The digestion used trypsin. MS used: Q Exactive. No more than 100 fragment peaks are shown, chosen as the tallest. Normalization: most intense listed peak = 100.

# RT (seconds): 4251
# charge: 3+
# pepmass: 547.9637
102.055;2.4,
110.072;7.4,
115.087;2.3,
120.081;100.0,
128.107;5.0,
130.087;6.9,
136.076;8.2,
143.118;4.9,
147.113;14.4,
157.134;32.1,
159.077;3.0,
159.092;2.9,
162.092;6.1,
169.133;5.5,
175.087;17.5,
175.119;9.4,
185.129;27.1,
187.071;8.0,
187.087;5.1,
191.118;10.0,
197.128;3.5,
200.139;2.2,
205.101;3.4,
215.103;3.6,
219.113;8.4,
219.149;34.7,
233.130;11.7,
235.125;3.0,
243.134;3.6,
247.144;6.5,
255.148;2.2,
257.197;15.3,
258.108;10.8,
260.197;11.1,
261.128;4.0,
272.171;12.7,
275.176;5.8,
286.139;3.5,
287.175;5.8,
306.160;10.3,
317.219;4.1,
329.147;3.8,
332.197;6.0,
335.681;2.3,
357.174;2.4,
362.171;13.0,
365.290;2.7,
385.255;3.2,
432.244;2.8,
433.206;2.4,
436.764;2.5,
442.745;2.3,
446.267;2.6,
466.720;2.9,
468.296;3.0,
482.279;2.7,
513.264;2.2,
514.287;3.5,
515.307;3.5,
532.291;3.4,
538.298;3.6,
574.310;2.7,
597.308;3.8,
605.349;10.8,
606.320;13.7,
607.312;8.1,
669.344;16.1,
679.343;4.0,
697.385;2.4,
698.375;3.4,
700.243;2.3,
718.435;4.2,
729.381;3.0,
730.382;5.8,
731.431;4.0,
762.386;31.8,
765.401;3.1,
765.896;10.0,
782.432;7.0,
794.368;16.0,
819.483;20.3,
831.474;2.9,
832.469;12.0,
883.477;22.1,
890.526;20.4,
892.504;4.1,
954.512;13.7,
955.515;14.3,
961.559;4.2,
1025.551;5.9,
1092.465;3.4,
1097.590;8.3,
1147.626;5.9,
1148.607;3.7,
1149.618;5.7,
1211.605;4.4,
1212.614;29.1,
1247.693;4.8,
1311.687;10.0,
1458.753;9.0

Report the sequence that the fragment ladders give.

The precursor, m/z 547.9637 with charge state 3+, has neutral mass 1640.869 Da.

In the y series, reading runs from the C-terminus and begins at water plus a proton (19.018):
y1 175.119: +156.101 = R
y2 272.171: +97.052 = P
y3 385.255: +113.084 = L/I
y4 532.291: +147.036 = M(+15.99)
y5 669.344: +137.053 = H
y6 782.432: +113.088 = L/I
y7 883.477: +101.045 = T
y8 954.512: +71.035 = A
y9 1025.551: +71.039 = A
y11 1211.605: +186.054 = possibly A + D, or E + G
Beyond the last y ion, up to the whole peptide (MH+): 430.27 = residues not identified by this step

b series read N-terminus first; origin at a proton (1.007):
b2 185.129: +184.122 = possibly A + L/I
b3 332.197: +147.068 = F

The complement of y 1211.605 lies 99.08 from b 332.197: V

Result: {184.122}FV{186.054}AATLHM(ox)LPR, incomplete where a mass is shown. Read L as L or I.

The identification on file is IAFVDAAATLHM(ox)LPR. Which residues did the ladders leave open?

184.122 Da is IA, whose residues add up to 184.121.
186.054 Da is DA, whose residues add up to 186.064.
Its calculated mass is 1640.871 Da, and the precursor gives 1640.869.

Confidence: very strong
What each peak is: 110.072 is imm. H | 120.081 is imm. F | 157.134 is a2 | 175.119 is y1 | 185.129 is b2 | 255.148 is y2-NH3 | 258.108 is int DAA | 272.171 is y2 | 286.139 is int VDA | 329.147 is int DAAA | 332.197 is b3 | 357.174 is int VDAA | 362.171 is int FVD | 385.255 is y3 | 433.206 is int AFVD | 468.296 is y4-CH4SO | 532.291 is y4 | 574.310 is y11-CH4SO^2 | 597.308 is y11-H2O^2 | 605.349 is y5-CH4SO | 606.320 is y11^2 | 669.344 is y5 | 697.385 is y13-CH4SO^2 | 718.435 is y6-CH4SO | 729.381 is y13^2 | 765.401 is y6-NH3 | 782.432 is y6 | 819.483 is y7-CH4SO | 883.477 is y7 | 954.512 is y8 | 955.515 is b10-H2O | 961.559 is y9-CH4SO | 1025.551 is y9 | 1147.626 is y11-CH4SO | 1211.605 is y11